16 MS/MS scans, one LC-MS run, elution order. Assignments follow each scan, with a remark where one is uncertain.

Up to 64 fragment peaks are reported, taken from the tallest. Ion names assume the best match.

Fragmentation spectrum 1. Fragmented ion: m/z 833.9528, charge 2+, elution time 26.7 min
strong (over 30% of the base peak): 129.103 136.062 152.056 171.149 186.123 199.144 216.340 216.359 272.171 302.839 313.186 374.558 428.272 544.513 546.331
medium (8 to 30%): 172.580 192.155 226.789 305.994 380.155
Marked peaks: 272.17 y2, 428.27 y3, 199.14 b2, 313.19 b3, 171.15 a2
Proposed sequence: VVNVSQQQVQERPR
Probability correct: 0.45

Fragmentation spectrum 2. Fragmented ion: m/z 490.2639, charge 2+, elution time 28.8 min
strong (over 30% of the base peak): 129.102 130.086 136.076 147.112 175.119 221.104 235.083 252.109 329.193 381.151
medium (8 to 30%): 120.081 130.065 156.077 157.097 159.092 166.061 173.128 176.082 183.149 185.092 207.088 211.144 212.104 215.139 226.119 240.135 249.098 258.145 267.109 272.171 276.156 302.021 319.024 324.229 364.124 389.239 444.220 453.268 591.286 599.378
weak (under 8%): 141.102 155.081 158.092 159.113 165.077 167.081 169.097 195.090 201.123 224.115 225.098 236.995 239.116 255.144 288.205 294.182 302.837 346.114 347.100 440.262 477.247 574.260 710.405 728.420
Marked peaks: 147.11 y1, 276.16 y2, 389.24 y3, 599.38 y5, 728.42 y6, 252.11 b2, 381.15 b3, 591.29 b5, 129.10 y1-H2O, 130.09 y1-NH3, 258.15 y2-H2O, 710.41 y6-H2O, 235.08 b2-NH3, 364.12 b3-NH3, 574.26 b5-NH3, 224.12 a2, 324.23 internal-PLL, 453.27 internal-EPLL, 477.25 internal-HEPL
Proposed sequence: NHEPLLEK
Probability correct: 0.98
Intensity explained: 46%
Stretches of unproven order: N1-H2, P4-L5

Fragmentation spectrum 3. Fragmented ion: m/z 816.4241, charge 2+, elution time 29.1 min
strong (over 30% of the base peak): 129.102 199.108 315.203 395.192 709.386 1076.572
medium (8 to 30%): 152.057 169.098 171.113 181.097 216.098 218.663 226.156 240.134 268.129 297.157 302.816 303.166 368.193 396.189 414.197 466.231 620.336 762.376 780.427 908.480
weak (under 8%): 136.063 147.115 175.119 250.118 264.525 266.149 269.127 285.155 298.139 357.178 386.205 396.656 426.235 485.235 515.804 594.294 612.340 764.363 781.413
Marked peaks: 315.20 y3, 612.34 y6, 709.39 y7, 780.43 y8, 426.24 y9²⁺, 908.48 y10, 1076.57 y12, 240.13 b3, 764.36 b9-NH3, 266.15 internal-APP, 297.16 internal-QPA, 298.14 internal-PAE, 357.18 internal-APTS, 368.19 internal-PAGAA, 395.19 internal-PPAE, 414.20 internal-PTSQ, 620.34 internal-PPAEPK
Proposed sequence: AAPTSQPAGAAPPAEPKA
Probability correct: 0.90
Intensity explained: 49%
Protein match: Protein vip1 (ALT_4046, A0AAN5YXT9)
Protein positions: 248-265
Stretches of unproven order: A1-P3, T4-Q6, P7-A8, P13-E15, P16-A18

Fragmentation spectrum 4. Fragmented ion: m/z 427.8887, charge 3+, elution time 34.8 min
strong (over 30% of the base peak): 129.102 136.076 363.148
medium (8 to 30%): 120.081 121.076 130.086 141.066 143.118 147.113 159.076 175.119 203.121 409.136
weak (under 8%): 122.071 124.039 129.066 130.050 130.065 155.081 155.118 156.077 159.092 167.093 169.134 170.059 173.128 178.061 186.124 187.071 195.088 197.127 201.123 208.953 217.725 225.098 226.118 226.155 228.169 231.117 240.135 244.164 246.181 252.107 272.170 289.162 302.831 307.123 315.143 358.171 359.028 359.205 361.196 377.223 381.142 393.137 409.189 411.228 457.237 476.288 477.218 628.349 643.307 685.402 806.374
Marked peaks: 147.11 y1, 246.18 y2, 377.22 y3, 476.29 y4, 187.07 b2, 643.31 b6, 806.37 b7, 129.10 y1-H2O, 130.09 y1-NH3, 228.17 y2-H2O, 159.08 a2, 136.08 immonium Y
Proposed sequence: GEVKNDYVMVK
Probability correct: 0.90
Intensity explained: 33%
Stretches of unproven order: G1-E2, V3-D6

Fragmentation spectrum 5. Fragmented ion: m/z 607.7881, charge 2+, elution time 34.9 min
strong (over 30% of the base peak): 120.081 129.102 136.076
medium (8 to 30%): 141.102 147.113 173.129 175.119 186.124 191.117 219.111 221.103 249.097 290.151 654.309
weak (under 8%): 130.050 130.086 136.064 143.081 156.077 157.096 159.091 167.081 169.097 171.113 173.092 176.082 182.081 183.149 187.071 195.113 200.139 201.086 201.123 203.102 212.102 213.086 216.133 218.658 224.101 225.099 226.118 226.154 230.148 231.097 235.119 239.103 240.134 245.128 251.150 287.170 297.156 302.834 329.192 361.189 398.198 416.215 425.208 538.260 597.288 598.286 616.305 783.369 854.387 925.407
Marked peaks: 182.08 y1, 239.10 y2, 597.29 y5, 654.31 y6, 854.39 y8, 143.08 b2, 290.15 b3, 361.19 b4, 287.17 internal-GKT, 416.22 internal-EGKT, 120.08 immonium F, 136.08 immonium Y
Proposed sequence: AAFAAEGKTEGY
Probability correct: 0.80

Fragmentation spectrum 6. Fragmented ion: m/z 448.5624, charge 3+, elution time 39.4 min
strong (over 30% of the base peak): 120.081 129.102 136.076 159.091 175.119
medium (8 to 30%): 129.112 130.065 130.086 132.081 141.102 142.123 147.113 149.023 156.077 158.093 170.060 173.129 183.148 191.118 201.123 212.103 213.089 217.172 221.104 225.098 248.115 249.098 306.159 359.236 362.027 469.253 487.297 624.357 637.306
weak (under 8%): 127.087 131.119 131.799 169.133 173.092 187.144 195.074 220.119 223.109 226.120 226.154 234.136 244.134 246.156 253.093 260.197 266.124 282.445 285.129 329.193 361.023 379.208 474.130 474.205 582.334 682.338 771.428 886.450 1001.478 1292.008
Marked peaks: 175.12 y1, 246.16 y2, 359.24 y3, 487.30 y4, 624.36 y5, 771.43 y6, 886.45 y7, 1001.48 y8, 158.09 y1-NH3, 187.14 a2, 379.21 internal-HQI, 120.08 immonium F, 129.11 immonium R
Proposed sequence: ITQDDFHQIAR
Probability correct: 0.99
Intensity explained: 25%
Stretches of unproven order: I1-Q3

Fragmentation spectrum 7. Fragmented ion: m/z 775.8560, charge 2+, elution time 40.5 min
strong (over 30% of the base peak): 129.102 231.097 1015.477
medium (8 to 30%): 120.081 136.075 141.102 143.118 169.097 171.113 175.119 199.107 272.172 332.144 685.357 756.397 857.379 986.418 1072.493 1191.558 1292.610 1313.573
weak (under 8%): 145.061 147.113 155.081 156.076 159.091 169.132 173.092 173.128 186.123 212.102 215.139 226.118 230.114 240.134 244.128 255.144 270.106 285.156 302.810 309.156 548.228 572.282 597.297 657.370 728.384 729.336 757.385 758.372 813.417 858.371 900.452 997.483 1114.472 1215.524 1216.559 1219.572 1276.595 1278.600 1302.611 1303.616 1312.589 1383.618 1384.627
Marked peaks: 231.10 y2, 332.14 y3, 173.09 b2, 572.28 b5, 685.36 b6, 756.40 b7, 813.42 b8, 900.45 b9, 1015.48 b10, 1072.49 b11, 1219.57 b12, 155.08 b2-H2O, 997.48 b10-H2O, 1302.61 b13-H2O, 657.37 a6, 120.08 immonium F, 1303.62 b13-H2O isotope
Proposed sequence: TARENLAGSDGFTPD
Probability correct: 0.99
Intensity explained: 40%
Stretches of unproven order: T1-A2, R3-N5, P14-D15

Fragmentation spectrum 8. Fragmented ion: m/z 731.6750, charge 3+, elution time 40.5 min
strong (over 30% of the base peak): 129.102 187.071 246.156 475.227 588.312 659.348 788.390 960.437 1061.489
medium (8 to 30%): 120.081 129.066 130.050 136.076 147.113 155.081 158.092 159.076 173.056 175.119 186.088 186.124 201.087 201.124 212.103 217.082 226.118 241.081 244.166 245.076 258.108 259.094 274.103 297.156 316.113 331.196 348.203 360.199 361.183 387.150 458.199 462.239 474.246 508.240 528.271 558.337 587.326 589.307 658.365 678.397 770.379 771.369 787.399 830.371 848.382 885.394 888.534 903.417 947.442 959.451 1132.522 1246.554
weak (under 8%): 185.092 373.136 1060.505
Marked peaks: 175.12 y1, 246.16 y2, 361.18 y3, 475.23 y4, 588.31 y5, 659.35 y6, 788.39 y7, 903.42 y8, 960.44 y9, 1246.55 y12, 129.07 b2, 258.11 b3, 387.15 b4, 848.38 b8, 947.44 b9, 1061.49 b10, 1132.52 b11, 158.09 y1-NH3, 458.20 y4-NH3, 770.38 y7-H2O, 771.37 y7-NH3, 959.45 y18-H2O²⁺, 830.37 b8-H2O, 159.08 internal-TG, 173.06 internal-GD, 186.09 internal-NA, 186.12 internal-GK, 187.07 internal-GE, 201.09 internal-EA, 217.08 internal-DE-CO, 241.08 internal-EE-H2O, 245.08 internal-DE, 259.09 internal-EE, 274.10 internal-TGD, 316.11 internal-GEE, 373.14 internal-GDEA, 120.08 immonium F
Proposed sequence: AGEEFGKEVNATGDEAINN[Deamidated]AR
Probability correct: 0.95
Could also be: AGEEFGKEVNATGDEAIN[Deamidated]NAR (0.05)
Too few site-determining ions to place the modification firmly.
Intensity explained: 68%
Stretches of unproven order: A1-G2, F5-E8

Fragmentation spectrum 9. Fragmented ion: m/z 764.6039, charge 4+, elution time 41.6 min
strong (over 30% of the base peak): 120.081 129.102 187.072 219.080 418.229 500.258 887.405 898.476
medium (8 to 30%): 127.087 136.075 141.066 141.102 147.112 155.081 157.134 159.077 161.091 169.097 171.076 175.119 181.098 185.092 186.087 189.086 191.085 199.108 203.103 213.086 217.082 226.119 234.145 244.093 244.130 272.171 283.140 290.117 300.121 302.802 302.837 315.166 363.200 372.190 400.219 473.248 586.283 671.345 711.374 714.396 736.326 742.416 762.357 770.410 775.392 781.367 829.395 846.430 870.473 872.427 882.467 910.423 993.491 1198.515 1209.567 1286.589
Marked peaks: 175.12 y1, 363.20 y3, 500.26 y4, 762.36 y6, 1198.52 y10, 189.09 b2, 473.25 b4, 671.35 b6, 770.41 b7, 898.48 b8, 171.08 b2-H2O, 300.12 b3-NH3, 161.09 a2, 283.14 internal-PAN, 120.08 immonium F
Proposed sequence: STQRPTVQPDSTSPANTSSSDFFDHSTR as its M+2 isotope
Probability correct: 0.90
Intensity explained: 24%
Protein match: Multifunctional tryptophan biosynthesis protein (ALT_7960, A0AAN5YU75)
Protein positions: 578-605
Stretches of unproven order: S1-T2, Q3-R4, P5-T6, P9-S18, S19-F22, F23-D24, S26-T27

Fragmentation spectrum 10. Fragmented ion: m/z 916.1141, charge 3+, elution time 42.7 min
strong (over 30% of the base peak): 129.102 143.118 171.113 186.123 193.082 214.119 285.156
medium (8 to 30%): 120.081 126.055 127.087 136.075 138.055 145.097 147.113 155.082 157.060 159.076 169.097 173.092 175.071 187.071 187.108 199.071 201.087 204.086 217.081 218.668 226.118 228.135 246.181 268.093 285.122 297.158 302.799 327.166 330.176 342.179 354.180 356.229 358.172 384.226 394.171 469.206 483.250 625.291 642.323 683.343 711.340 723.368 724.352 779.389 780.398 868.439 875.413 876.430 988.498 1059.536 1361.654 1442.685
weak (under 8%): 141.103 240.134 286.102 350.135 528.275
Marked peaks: 193.08 y2, 875.41 y9, 988.50 y10, 1059.54 y11, 1361.65 y14, 171.11 b2, 285.16 b3, 384.23 b4, 528.28 b6, 642.32 b8, 175.07 y2-H2O, 625.29 b8-NH3, 723.37 b9-H2O, 724.35 b9-NH3, 143.12 a2, 356.23 a4, 214.12 internal-GGV, 226.12 internal-GPA, 327.17 internal-GPAT, 358.17 internal-NVGS
Proposed sequence: AVNVGSGGVQGSVSGESNTALRGPATAESS
Probability correct: 0.90
Intensity explained: 46%
Stretches of unproven order: A1-V2, G5-S6, V9-E16, S17-T19, R22-E28

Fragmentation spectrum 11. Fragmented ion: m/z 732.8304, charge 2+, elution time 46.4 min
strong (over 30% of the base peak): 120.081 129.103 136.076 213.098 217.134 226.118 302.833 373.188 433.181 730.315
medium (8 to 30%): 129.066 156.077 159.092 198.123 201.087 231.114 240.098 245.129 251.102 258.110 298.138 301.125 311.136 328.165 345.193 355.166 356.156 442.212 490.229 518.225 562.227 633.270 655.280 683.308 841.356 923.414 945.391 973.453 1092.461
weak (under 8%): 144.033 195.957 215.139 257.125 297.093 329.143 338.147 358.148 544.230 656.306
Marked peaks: no ion series assigned
Proposed sequence: no reliable match

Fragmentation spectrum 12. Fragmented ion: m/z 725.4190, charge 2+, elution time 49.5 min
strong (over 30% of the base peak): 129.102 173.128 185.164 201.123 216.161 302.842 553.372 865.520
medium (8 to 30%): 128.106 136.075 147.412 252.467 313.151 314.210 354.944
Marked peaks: 553.37 y5, 865.52 y8, 201.12 b2, 314.21 b3, 129.10 y1-H2O, 173.13 a2, 313.15 internal-PTN
Proposed sequence: TVLVGDPTNPPVLK
Probability correct: 0.90
Intensity explained: 65%
Stretches of unproven order: T1-V2, V4-D6, P7-N9, P10-K14

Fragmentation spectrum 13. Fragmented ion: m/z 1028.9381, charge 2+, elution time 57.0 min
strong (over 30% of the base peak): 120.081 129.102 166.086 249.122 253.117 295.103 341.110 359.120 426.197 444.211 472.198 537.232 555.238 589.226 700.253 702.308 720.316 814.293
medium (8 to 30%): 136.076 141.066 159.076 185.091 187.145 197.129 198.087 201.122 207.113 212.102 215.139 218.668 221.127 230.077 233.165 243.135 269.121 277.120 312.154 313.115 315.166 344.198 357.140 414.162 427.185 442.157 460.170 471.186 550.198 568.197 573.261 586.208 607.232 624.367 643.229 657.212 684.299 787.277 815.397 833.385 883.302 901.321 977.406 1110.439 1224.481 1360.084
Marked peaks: 166.09 y1, 253.12 y2, 1110.44 y12, 1224.48 y14, 359.12 b4, 472.20 b5, 573.26 b6, 720.32 b7, 341.11 b4-H2O, 555.24 b6-H2O, 702.31 b7-H2O, 815.40 b8-H2O, 159.08 a2, 444.21 a5, 212.10 internal-GGP, 230.08 internal-GGD, 357.14 internal-PSGD, 120.08 immonium F
Proposed sequence: EGGDITFIGGPSGDDGGNSASF
Probability correct: 0.90
Intensity explained: 42%
Stretches of unproven order: E1-D4, P11-A20

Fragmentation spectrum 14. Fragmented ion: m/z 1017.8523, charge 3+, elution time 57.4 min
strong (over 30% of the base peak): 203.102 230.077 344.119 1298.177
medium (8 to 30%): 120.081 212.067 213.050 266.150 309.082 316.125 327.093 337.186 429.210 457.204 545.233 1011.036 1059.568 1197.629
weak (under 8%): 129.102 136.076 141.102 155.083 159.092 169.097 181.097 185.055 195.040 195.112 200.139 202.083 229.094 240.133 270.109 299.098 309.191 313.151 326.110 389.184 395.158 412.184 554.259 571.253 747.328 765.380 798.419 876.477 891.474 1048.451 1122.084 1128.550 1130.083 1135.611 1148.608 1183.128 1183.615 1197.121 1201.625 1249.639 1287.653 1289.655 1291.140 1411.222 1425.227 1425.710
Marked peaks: 203.10 y2, 747.33 y7, 1130.08 y21²⁺, 1249.64 y24²⁺, 1298.18 y25²⁺, 230.08 b2, 344.12 b3, 457.20 b4, 554.26 b5, 1287.65 b25²⁺, 1425.23 b27²⁺, 313.15 y3-H2O, 1289.66 y25-NH3²⁺, 212.07 b2-H2O, 213.05 b2-NH3, 326.11 b3-H2O, 327.09 b3-NH3, 202.08 a2, 316.13 a3, 429.21 a4, 141.10 internal-PA-CO, 155.08 internal-PG, 169.10 internal-PA, 195.11 internal-PP, 229.09 internal-NN, 240.13 internal-PAA, 266.15 internal-PPA, 270.11 internal-PGD, 337.19 internal-PPAA, 545.23 internal-PGDFQ, 571.25 internal-PGFPGD, 120.08 immonium F
Proposed sequence: DNNLPPAAPPVRPSNPRPLPGFPGDFQPS
Probability correct: 0.90
Intensity explained: 75%
Stretches of unproven order: D1-N2, P6-A8, P9-F22, P23-D25, F26-Q27, P28-S29

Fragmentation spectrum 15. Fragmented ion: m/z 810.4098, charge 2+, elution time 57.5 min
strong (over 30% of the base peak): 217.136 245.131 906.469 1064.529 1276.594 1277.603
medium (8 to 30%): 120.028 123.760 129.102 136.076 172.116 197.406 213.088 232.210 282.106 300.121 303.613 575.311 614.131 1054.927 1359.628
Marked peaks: 575.31 y5, 906.47 y8, 1064.53 y10, 1276.59 y12, 245.13 b2, 217.14 a2, 1277.60 y12 isotope
Proposed sequence: MIVPDSAPSFSEALR
Probability correct: 0.90
Intensity explained: 63%
Stretches of unproven order: M1-I2, P4-D5, S6-A7, P8-F10, S11-R15

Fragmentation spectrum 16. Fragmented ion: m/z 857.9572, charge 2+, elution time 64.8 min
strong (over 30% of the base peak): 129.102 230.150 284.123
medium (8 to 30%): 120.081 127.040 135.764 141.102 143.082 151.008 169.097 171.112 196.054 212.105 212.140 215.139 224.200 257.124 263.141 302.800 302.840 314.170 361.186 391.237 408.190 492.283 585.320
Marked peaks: 263.14 y2, 391.24 y3, 492.28 y4, 143.08 b2, 257.12 b3, 408.19 b5-NH3, 284.12 internal-PAD, 314.17 internal-LAE, 361.19 internal-TKM
Proposed sequence: AANPADSLGLAELTKML
Probability correct: 0.80

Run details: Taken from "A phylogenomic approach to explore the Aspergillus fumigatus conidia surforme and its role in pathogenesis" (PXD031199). Sample conditions: material: conidial surface peptides (trypsin shaving); medium: potato dextrose agar. Cleavage enzyme: trypsin. The peptides were measured on Q Exactive HF.